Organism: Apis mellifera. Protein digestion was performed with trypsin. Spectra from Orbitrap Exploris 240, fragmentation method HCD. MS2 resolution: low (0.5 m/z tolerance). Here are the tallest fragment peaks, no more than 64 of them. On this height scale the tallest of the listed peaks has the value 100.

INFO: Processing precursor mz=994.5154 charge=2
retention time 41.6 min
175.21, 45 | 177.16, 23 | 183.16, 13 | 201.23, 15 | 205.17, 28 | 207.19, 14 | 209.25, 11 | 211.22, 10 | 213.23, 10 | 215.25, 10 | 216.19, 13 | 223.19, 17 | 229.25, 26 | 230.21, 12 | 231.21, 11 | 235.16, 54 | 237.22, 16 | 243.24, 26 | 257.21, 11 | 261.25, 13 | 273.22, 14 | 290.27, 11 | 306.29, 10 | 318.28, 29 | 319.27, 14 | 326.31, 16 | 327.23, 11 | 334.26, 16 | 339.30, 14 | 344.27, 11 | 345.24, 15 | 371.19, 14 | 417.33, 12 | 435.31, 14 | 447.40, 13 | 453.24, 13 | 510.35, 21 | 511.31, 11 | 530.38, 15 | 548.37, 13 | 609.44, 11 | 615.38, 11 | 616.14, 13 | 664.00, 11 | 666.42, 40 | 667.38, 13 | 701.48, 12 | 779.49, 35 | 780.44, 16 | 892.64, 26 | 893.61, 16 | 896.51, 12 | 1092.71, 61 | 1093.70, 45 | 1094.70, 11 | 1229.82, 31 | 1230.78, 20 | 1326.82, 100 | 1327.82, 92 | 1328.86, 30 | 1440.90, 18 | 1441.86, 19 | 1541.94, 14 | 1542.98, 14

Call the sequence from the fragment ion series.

Given a precursor m/z of 994.5154 and a charge of 2+, the neutral mass equals 1987.016 Da.

y series, C-terminal residue first, counted from water plus a proton (19.018):
y1 175.21: +156.19 = R
y3 453.24: +278.03 = a gap that could be D + Y, or F + M, or M + M(+15.99)
y4 510.35: +57.11 = G
y5 609.44: +99.09 = V
y6 666.42: +56.98 = G
y7 779.49: +113.07 = L/I
y8 892.64: +113.15 = L/I
y10 1092.71: +200.07 = a gap that could be A + E, or C + P, or L/I + S, or T + V
y11 1229.82: +137.11 = H
y12 1326.82: +97.00 = P
y13 1440.90: +114.08 = N
y14 1541.94: +101.04 = T
The gap from the last y ion to the whole peptide (MH+) is 446.08, which corresponds to an unresolved gap

For the b series, read from the N-terminus and start from a proton (1.007):
b2 205.17: +204.16 = a gap that could be C + T, or F + G, or G + M(+15.99)
b3 318.28: +113.11 = L/I
b4 447.40: +129.12 = E
b5 548.37: +100.97 = T
b? 896.51: +348.14 = an unresolved gap

That gives <gap 204.16>LETNPH<gap 200.07>LLGVG<gap 278.03>R; these steps do not settle the rest. Mass does not tell L from I, so L stands for either.

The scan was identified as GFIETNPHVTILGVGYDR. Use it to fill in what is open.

- GF: calculated 204.090, observed 204.16
- VT: calculated 200.116, observed 200.07
- YD: calculated 278.090, observed 278.03
Total: 1987.016 Da calculated, 1987.016 Da from the precursor.

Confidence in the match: high
Peaks accounted for:
* 175.21 = y1
* 177.16 = a2
* 205.17 = b2
* 273.22 = y2-NH3
* 290.27 = y2 or a3
* 318.28 = b3
* 435.31 = y3-H2O
* 447.40 = b4
* 453.24 = y3
* 510.35 = y4
* 530.38 = b5-H2O
* 548.37 = b5
* 609.44 = y5
* 615.38 = y11++
* 664.00 = y12++
* 666.42 = y6
* 667.38 = y6 M+1
* 779.49 = y7
* 780.44 = y7 M+1
* 892.64 = y8
* 893.61 = y8 M+1
* 896.51 = b8
* 1092.71 = y10
* 1093.70 = y10 M+1
* 1229.82 = y11
* 1230.78 = y11 M+1
* 1326.82 = y12
* 1327.82 = y12 M+1
* 1440.90 = y13
* 1441.86 = y13 M+1
* 1541.94 = y14
* 1542.98 = y14 M+1